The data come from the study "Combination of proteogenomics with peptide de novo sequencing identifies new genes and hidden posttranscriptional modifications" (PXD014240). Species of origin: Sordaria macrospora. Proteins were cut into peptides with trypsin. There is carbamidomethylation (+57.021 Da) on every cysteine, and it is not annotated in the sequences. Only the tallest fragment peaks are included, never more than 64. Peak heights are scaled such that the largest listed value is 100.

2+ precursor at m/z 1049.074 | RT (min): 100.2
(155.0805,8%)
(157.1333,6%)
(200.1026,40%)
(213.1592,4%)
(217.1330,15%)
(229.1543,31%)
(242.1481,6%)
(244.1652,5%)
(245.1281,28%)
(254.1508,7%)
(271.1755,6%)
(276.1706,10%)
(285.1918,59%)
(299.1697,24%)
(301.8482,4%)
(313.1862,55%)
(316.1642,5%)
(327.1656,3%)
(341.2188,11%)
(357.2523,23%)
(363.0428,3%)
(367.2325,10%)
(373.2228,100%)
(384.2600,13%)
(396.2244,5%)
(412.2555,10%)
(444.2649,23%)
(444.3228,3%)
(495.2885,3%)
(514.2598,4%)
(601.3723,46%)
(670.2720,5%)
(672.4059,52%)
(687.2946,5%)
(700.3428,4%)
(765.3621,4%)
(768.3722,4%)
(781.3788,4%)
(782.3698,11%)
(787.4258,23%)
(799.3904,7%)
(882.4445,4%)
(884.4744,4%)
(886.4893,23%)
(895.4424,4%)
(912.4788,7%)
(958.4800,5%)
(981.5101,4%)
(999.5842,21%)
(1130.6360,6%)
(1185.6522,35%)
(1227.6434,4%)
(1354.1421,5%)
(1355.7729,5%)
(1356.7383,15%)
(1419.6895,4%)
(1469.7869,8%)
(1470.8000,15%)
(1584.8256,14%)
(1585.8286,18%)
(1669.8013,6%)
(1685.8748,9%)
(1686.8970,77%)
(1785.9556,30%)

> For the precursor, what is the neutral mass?
2096.133 Da; that is (m/z − 1.00728) times 2.

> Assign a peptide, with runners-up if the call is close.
{"AGAIVTDNGLWIVDAPFKPL": "99%"}

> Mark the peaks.
229.1543 (y2), 357.2523 (y3), 601.3723 (y5), 672.4059 (y6), 787.4258 (y7), 886.4893 (y8), 999.5842 (y9), 1185.6522 (y10), 1355.7729 (y12), 1469.7869 (y13), 1584.8256 (y14), 1685.8748 (y15), 200.1026 (b3), 313.1862 (b4), 412.2555 (b5), 799.3904 (b9), 912.4788 (b10), 884.4744 (y16-17^2), 495.2885 (b6-18), 781.3788 (b9-18), 782.3698 (b9-17), 895.4424 (b10-17), 285.1918 (a4), 384.2600 (a5), 213.1592 (internal IV), 217.1330 (internal PF-28), 242.1481 (internal GAI), 245.1281 (internal PF), 276.1706 (internal FK), 316.1642 (internal APF), 341.2188 (internal GAIV), 373.2228 (internal PFK), 1585.8286 (y14+i)